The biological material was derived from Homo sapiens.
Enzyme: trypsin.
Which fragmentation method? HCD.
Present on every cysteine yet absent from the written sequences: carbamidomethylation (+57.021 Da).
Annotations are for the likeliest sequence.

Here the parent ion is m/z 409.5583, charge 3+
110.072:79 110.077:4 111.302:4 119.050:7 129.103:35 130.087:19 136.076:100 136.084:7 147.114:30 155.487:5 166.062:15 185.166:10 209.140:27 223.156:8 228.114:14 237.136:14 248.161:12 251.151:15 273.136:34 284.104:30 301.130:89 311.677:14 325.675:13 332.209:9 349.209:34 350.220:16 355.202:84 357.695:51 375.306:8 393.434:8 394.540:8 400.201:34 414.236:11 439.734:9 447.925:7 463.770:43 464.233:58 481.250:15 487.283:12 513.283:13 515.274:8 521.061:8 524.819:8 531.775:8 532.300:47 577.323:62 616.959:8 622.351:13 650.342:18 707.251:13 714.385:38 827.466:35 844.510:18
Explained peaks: {"imm(H)": 110.072, "y1-H2O": 129.103, "y1-NH3": 130.087, "imm(Y)": 136.076, "y1": 147.114, "internal-HV-CO": 209.140, "internal-LH-CO": 223.156, "internal-HV": 237.136, "y2": 248.161, "internal-LH": 251.151, "a2": 273.136, "b2": 301.130, "b5 2+": 325.675, "y3": 349.209, "internal-HVL": 350.220, "y9 3+": 355.202, "y6 2+": 357.695, "b3": 400.201, "y7 2+": 414.236, "b7 2+": 439.734, "y8 2+": 463.770, "y4": 464.233, "b8-H2O 2+": 481.250, "b4": 513.283, "b9-H2O 2+": 531.775, "y9 2+": 532.300, "y5": 577.323, "a5": 622.351, "b5": 650.342, "y6": 714.385, "y7": 827.466}
Best candidate: YHVLHIN(deam)TTK (prob. 99%)
Monoisotopic mass: 1225.6455 Da | Matched intensity: 82% | Organism: Homo sapiens | Observed mass: 1225.653 Da